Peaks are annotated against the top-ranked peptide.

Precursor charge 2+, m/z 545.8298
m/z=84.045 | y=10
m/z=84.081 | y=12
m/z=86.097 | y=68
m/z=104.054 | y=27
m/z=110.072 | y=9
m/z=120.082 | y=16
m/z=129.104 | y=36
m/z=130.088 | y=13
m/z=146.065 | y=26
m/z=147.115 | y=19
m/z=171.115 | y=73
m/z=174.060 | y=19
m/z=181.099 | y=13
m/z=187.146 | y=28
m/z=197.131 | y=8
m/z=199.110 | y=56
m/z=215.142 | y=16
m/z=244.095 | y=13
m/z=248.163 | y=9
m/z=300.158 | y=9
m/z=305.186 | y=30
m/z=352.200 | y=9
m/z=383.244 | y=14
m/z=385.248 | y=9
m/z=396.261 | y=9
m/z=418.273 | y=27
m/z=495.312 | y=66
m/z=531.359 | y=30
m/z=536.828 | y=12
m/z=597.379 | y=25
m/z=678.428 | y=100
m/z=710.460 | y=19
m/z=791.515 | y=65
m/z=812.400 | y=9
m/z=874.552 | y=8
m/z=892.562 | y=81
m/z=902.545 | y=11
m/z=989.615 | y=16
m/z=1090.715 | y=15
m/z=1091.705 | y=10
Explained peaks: 147.115 -> y1 +K | 248.163 -> y2 +T | 305.186 -> y3 +G | 418.273 -> y4 +L | 531.359 -> y5 +L | 678.428 -> y6 +F | 791.515 -> y7 +L | 396.261 -> y7 2+ | 892.562 -> y8 +T | 989.615 -> y9 +P | 495.312 -> y9 2+ | 199.110 -> b2 +TP | 300.158 -> b3 +T | 129.104 -> y1-H2O | 130.088 -> y1-NH3 | 874.552 -> y8-H2O | 181.099 -> b2-H2O | 171.115 -> a2 | 536.828 -> parent-H2O 2+ | 187.146 -> internal-TL-CO | 197.131 -> internal-TL-H2O | 215.142 -> internal-TL | 385.248 -> internal-LLGT | 84.081 -> imm(K-NH3) | 86.097 -> imm(L/I) | 120.082 -> imm(F)
Match: TPTLFLLGTK [0.99]
Modified residues: none
Chemical formula: C52H87N11O14
Precursor error: +1.5 ppm
Share of listed intensity explained: 79%
Precursor neutral mass: 1089.645 Da
Residues whose order the peaks leave open: none

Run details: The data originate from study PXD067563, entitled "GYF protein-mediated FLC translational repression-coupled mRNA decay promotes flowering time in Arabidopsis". Source species: Arabidopsis thaliana. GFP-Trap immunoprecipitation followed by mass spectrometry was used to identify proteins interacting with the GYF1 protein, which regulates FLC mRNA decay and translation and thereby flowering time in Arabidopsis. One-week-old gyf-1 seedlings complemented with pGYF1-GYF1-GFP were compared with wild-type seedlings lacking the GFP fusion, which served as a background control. Sample details: material: seedlings; time: 1 week old; genotype: gyf-1 complemented with pGYF1-GYF1-GFP; treatment: GFP-Trap pull-down; extract: GFP-Trap immunoprecipitate, on-bead digest. Enzyme used for proteolysis: trypsin. Fragmentation was carried out by HCD, with Orbitrap Eclipse as the instrument.